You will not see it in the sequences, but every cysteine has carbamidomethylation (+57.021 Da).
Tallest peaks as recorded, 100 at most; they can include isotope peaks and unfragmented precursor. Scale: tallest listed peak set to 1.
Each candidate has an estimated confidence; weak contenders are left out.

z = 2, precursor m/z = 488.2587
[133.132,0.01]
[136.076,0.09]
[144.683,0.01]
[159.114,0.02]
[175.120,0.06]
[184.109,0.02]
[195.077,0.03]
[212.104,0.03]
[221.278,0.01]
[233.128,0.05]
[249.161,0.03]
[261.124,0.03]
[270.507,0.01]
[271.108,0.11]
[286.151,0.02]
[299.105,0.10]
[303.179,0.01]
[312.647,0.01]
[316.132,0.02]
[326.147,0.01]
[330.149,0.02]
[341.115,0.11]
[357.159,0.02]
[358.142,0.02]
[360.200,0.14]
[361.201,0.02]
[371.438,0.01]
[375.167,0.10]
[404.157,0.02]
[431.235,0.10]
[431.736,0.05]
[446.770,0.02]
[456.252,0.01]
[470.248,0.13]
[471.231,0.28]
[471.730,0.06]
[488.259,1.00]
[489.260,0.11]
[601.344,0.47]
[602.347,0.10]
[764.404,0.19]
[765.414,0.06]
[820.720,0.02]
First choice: NPYLQGQR
ID confidence: fairly high, 90%
Modifications: none
Chemical formula: C42H66N14O13
Calculated mass: 974.4934 Da
From protein: Neuroendocrine protein 7B2 (SCG5, P05408)
Protein positions: 184-191
Observed mass: 974.503 Da
Order taken from the database: L4-Q5
Peak annotations: 488.259 = precursor++, 601.344 = y5, 764.404 = y6, 360.200 = y3, 470.248 = y4-H2O, 431.235 = y7++, 602.347 = y5 iso1, 375.167 = b3, 136.076 = Imm-Y, 175.120 = y1, 765.414 = y6 iso1, 233.128 = internal-PY-CO, 431.736 = y7++ iso1, 212.104 = b2, 261.124 = internal-PY, 195.077 = b2-NH3, 358.142 = b3-NH3, 361.201 = y3 iso1, 357.159 = b3-H2O, 184.109 = a2, 286.151 = y2-NH3, 303.179 = y2

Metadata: Biological source: Homo sapiens. The technique used to fragment the peptides was HCD.